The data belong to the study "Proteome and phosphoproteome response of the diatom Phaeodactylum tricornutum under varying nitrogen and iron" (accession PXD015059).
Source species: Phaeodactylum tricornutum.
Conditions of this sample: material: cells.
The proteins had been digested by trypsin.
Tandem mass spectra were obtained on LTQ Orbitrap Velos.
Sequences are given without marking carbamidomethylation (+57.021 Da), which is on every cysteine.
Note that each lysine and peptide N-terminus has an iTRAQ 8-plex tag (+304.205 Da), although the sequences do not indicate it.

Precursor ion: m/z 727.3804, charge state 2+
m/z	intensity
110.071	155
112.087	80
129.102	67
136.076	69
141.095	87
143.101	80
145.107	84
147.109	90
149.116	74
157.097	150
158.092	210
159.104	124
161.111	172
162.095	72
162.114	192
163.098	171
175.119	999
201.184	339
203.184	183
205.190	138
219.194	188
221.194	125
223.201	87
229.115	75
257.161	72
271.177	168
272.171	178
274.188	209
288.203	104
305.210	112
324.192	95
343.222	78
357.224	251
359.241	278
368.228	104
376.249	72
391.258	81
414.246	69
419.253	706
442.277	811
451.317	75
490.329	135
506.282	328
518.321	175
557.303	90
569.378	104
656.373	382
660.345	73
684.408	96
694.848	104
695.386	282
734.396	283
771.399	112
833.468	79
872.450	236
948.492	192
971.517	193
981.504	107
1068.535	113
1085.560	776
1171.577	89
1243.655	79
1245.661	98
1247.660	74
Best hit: NVTDVDM[+15.9949]ALR
Reliability: 99%
PTMs: oxidation on M7 | Formula: C53[13C]7H104N17[15N]O21S | Theoretical neutral mass: 1452.7549 Da | Precursor mass error: -6.0 ppm | Explained intensity: 52% | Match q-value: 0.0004
What each peak is:
175.119: y1
288.203: y2
359.241: y3
506.282: y4
419.253: b1
518.321: b2
734.396: b4
833.468: b5
948.492: b6
158.092: y1-NH3
271.177: y2-NH3
442.277: y4-CH4SO
557.303: y5-CH4SO
656.373: y6-CH4SO
771.399: y7-CH4SO
872.450: y8-CH4SO
971.517: y9-CH4SO
391.258: a1
490.329: a2
695.386: precursor-CH4SO²⁺
112.087: Imm-R-NH3
305.210: tag ion